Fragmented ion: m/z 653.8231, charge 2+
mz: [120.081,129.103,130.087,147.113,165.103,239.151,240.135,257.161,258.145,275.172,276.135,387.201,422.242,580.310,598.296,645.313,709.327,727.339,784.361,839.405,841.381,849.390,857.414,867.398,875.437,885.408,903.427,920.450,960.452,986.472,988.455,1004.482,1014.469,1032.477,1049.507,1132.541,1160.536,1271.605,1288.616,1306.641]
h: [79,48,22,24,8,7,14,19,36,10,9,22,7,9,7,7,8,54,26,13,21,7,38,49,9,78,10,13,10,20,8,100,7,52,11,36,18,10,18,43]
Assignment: ETRPAGDGTFQK (confidence 99%)
Theoretical neutral mass: 1305.6313 Da
Cleavages seen: 6 of 11
Precursor neutral mass: 1305.632 Da
Stretches of unproven order: E1-R3, P4-D7
Assignments:
m/z 120.081: immonium F
m/z 129.103: y1-H2O+
m/z 130.087: y1-NH3+
m/z 147.113: y1+
m/z 257.161: y2-H2O+
m/z 258.145: y2-NH3+
m/z 275.172: y2+
m/z 276.135: int. FQ
m/z 387.201: b3+
m/z 422.242: y3+
m/z 580.310: y5+
m/z 645.313: parent-NH3++
m/z 709.327: b7-H2O+
m/z 727.339: b7+
m/z 784.361: b8+
m/z 857.414: a9+
m/z 867.398: b9-H2O+
m/z 885.408: b9+
m/z 903.427: y9-NH3+
m/z 920.450: y9+
m/z 1004.482: a10+
m/z 1014.469: b10-H2O+
m/z 1032.477: b10+
m/z 1132.541: a11+
m/z 1160.536: b11+
m/z 1306.641: parent+

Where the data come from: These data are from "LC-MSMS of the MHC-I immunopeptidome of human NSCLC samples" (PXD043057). The sample was sourced from Homo sapiens. Recorded for this sample: material: lung tumor tissue; clinical group: non-small cell lung carcinoma; extract: MHC class I immunoprecipitation (W6/32), eluted peptides. The spectra come from peptides that were not subjected to protease digestion. Instrument for these spectra: orbitrap.